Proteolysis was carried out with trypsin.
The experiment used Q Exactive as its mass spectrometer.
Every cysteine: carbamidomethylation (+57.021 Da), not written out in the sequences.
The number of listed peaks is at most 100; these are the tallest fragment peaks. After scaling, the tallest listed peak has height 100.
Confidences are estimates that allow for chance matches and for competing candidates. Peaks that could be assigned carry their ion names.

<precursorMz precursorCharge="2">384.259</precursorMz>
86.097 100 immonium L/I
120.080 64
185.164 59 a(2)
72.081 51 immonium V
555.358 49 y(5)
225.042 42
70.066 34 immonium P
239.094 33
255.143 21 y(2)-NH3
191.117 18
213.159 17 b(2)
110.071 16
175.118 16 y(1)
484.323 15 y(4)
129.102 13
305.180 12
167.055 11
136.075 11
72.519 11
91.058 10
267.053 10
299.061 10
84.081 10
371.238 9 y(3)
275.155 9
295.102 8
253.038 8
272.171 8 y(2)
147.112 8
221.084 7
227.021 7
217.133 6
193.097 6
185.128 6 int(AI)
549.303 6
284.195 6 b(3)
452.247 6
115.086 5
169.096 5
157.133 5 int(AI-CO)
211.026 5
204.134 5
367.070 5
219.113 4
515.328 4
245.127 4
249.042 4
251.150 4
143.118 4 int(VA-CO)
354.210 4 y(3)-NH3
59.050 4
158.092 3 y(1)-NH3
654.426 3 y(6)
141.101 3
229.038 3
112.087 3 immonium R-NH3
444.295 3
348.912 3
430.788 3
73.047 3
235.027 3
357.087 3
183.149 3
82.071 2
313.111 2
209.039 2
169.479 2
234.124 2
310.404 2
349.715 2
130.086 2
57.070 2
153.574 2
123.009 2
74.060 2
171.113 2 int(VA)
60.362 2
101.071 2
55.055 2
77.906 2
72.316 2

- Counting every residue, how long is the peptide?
  7 amino acid residues.

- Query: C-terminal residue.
  Residue: arginine (R).

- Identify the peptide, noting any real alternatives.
    LVAIVPR, secure